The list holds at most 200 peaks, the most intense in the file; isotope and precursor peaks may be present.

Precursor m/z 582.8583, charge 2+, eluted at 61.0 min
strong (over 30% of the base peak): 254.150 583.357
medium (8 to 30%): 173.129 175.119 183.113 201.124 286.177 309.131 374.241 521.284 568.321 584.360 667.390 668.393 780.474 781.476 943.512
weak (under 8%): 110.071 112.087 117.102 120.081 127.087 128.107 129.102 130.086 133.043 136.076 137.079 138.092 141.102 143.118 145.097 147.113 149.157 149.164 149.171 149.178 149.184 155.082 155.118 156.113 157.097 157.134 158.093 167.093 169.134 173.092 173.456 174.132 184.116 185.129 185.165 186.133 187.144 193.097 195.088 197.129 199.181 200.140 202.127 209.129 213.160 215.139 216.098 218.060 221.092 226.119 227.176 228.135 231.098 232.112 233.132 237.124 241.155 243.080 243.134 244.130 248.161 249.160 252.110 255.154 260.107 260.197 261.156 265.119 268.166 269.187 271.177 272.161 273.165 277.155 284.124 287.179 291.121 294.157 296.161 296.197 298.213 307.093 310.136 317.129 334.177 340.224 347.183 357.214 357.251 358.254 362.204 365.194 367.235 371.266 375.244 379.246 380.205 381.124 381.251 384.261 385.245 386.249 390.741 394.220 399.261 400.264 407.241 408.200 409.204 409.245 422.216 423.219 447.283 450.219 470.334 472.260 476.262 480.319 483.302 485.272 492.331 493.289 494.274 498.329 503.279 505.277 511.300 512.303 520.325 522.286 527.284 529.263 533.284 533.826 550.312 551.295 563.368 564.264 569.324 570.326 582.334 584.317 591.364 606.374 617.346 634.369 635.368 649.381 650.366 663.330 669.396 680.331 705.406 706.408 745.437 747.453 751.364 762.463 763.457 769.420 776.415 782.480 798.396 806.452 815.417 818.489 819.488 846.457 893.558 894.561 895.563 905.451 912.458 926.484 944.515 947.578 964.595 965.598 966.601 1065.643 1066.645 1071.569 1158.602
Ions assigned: 147.11 = y1, 260.20 = y2, 374.24 = y3, 511.30 = y4, 568.32 = y5, 667.39 = y6, 780.47 = y7, 390.74 = y7^2+, 893.56 = y8, 447.28 = y8^2+, 964.60 = y9, 1065.64 = y10, 201.12 = b2, 272.16 = b3, 385.25 = b4, 498.33 = b5, 129.10 = y1-H2O, 130.09 = y1-NH3, 357.21 = y3-NH3, 493.29 = y4-H2O, 494.27 = y4-NH3, 551.30 = y5-NH3, 650.37 = y6-NH3, 183.11 = b2-H2O, 254.15 = b3-H2O, 367.24 = b4-H2O, 480.32 = b5-H2O, 173.13 = a2, 357.25 = a4, 470.33 = a5, 145.10 = internal TA-CO, 155.08 = internal TA-H2O, 157.10 = internal VG, 157.13 = internal AL-CO, 167.09 = internal GH-CO, 173.09 = internal TA, 185.13 = internal AL, 185.17 = internal LV-CO, 195.09 = internal GH, 199.18 = internal LL-CO, 200.14 = internal NI-CO, 213.16 = internal LV, 227.18 = internal LL, 228.14 = internal NI, 252.11 = internal HN, 268.17 = internal TAL-H2O, 286.18 = internal TAL, 294.16 = internal VGH, 298.21 = internal ALL, 309.13 = internal GHN, 365.19 = internal HNI, 399.26 = internal TALL, 407.24 = internal LVGH, 408.20 = internal VGHN, 422.22 = internal GHNI, 110.07 = imm H, 174.13 = a2 isotope, 184.12 = b2-H2O isotope, 186.13 = internal AL isotope, 202.13 = b2 isotope, 255.15 = b3-H2O isotope, 273.17 = b3 isotope, 287.18 = internal TAL isotope, 310.14 = internal GHN isotope, 358.25 = a4 isotope, 375.24 = y3 isotope, 386.25 = b4 isotope, 400.26 = internal TALL isotope, 409.20 = internal VGHN isotope, 423.22 = internal GHNI isotope, 512.30 = y4 isotope, 569.32 = y5 isotope, 570.33 = y5 2nd isotope, 668.39 = y6 isotope, 669.40 = y6 2nd isotope, 781.48 = y7 isotope, 782.48 = y7 2nd isotope, 894.56 = y8 isotope, 895.56 = y8 2nd isotope, 965.60 = y9 isotope, 966.60 = y9 2nd isotope, 1066.65 = y10 isotope
Likeliest peptide: VTALLVGHNIK - 99%
Modifications: none | Explained intensity: 54% | Backbone bonds with an ion: 10 of 10 | Protein: Electron transfer flavoprotein FAD-binding domain protein (etfA, D5RDU7) | Location: 96-106 | Organism: Fusobacterium nucleatum | Order not shown by the fragments: none

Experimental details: Source organism: Fusobacterium nucleatum subsp. nucleatum ATCC 23726. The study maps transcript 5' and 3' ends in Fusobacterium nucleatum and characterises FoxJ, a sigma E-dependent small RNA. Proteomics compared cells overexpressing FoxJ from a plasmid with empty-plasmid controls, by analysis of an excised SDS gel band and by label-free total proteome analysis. Recorded for this sample: strain: ATCC 23726; material: cells; genome: NZ_CP028109.1. Protein digestion was performed with trypsin. Fragmentation: HCD; instrument: Orbitrap Fusion.